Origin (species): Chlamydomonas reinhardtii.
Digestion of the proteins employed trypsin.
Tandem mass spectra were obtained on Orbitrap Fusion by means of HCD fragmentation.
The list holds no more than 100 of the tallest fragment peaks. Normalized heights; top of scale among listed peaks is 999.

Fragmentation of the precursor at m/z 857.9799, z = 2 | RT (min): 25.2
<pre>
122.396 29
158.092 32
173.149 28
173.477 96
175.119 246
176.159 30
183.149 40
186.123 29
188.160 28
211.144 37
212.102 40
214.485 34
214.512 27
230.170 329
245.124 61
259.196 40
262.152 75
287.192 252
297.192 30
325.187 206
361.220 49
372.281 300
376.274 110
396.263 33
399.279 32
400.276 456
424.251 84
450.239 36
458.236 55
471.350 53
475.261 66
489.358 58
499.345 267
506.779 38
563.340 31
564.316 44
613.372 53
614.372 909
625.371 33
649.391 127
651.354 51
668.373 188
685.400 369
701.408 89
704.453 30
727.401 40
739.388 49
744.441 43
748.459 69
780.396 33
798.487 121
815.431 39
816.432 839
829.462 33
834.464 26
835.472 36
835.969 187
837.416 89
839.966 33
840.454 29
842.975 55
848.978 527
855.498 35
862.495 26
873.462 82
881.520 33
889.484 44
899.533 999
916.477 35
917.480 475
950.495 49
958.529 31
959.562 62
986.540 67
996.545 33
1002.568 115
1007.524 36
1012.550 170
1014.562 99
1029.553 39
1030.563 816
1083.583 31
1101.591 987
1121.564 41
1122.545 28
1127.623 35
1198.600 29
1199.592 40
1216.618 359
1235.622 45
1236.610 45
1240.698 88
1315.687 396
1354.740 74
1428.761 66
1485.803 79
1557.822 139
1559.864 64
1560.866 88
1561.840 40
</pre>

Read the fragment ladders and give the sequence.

The precursor is at m/z 857.9799, its charge is 2+, and its neutral mass is 1713.945 Da.

y series (read from the C-terminus; start 19.018, water plus a proton):
y1 175.119: +156.101 = R
y2 262.152: +87.033 = S
y3 361.220: +99.068 = V
y4 475.261: +114.041 = N
y6 685.400: +210.139 = maybe L/I + P; order not shown
y7 798.487: +113.087 = L/I
y8 899.533: +101.046 = T
y9 1014.562: +115.029 = D
y10 1101.591: +87.029 = S
y11 1216.618: +115.027 = D
y12 1315.687: +99.069 = V
y13 1428.761: +113.074 = L/I
From the final y ion to the full peptide (MH+): 286.19 = G with the terminal +229.16

b series, reading in from the N-terminus, initial value a proton (1.007):
b1 287.192: +286.185 = G with the terminal +229.16
b2 400.276: +113.084 = L/I
b3 499.345: +99.069 = V
b4 614.372: +115.027 = D
b5 701.408: +87.036 = S
b6 816.432: +115.024 = D
b7 917.480: +101.048 = T
b8 1030.563: +113.083 = L/I
b9 1127.623: +97.060 = P
b10 1240.698: +113.075 = L/I
b11 1354.740: +114.042 = N
From the last b ion up to MH+ less water: 342.20 = a stretch of undetermined residues

Record: peptide [TMT6plex]-GIVDSDTLPLNVSR, matched; mass 1713.946 Da, calculated. The masses do not tell L from I, so that choice is not read from the ladders.

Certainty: confident, 99%
What each peak is:
175.119  y1 +R
262.152  y2 +S
361.220  y3 +V
475.261  y4 +N
685.400  y6 +PL
798.487  y7 +L
899.533  y8 +T
1014.562  y9 +D
1101.591  y10 +S
1216.618  y11 +D
1315.687  y12 +V
1428.761  y13 +I
287.192  b1 +[TMT6plex]-G
400.276  b2 +I
499.345  b3 +V
614.372  b4 +D
701.408  b5 +S
816.432  b6 +D
917.480  b7 +T
1030.563  b8 +L
1127.623  b9 +P
1240.698  b10 +L
1354.740  b11 +N
158.092  y1-NH3
245.124  y2-NH3
458.236  y4-NH3
668.373  y6-NH3
881.520  y8-H2O
996.545  y9-H2O
1083.583  y10-H2O
1198.600  y11-H2O
1199.592  y11-NH3
1012.550  b8-H2O
259.196  a1
372.281  a2
471.350  a3
889.484  a7
1002.568  a8
848.978  precursor-H2O++
183.149  internal LP-CO
211.144  internal LP
325.187  internal PLN
230.170  intact tag